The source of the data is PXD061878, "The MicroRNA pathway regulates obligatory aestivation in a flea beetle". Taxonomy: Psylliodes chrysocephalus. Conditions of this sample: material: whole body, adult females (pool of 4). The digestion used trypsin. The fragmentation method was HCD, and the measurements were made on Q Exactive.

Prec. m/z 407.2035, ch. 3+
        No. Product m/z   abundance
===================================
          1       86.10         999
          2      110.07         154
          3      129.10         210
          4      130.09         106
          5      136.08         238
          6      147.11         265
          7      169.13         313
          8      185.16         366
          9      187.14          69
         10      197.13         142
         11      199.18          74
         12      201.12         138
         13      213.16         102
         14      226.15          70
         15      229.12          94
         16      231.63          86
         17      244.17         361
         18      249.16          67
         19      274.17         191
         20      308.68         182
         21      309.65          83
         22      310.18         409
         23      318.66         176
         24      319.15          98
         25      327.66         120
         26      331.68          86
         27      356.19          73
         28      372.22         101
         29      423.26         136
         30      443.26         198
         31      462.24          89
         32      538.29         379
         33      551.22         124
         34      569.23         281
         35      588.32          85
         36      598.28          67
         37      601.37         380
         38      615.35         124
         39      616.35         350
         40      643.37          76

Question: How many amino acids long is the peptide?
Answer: Its length is 11 residues.

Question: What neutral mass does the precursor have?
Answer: M = (m/z − 1.00728) × 3 = 1218.589 Da.

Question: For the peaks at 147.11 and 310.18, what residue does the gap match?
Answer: Observed difference: 163.07. Matching residue: tyrosine (Y). Residue mass: 163.06.

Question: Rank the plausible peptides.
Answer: {"GTHGSELDIYK": 0.99}

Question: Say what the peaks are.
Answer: imm L/I = 86.10, imm H = 110.07, y1-18 = 129.10, y1-17 = 130.09, imm Y = 136.08, y1 = 147.11, int LD-28 = 201.12, int LD = 229.12, y2 = 310.18, y3 = 423.26, y4 = 538.29, b6-18 = 551.22, b6 = 569.23

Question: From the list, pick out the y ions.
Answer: y1, y2, y3 and y4.

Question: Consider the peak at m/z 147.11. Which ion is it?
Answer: That's y1 at m/z 147.11, in other words the last residue (K), charge 1+.

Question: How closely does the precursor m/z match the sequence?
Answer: Using the theoretical m/z of 407.2033, one obtains an error of +0.5 ppm.

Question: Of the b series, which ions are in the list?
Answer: b6.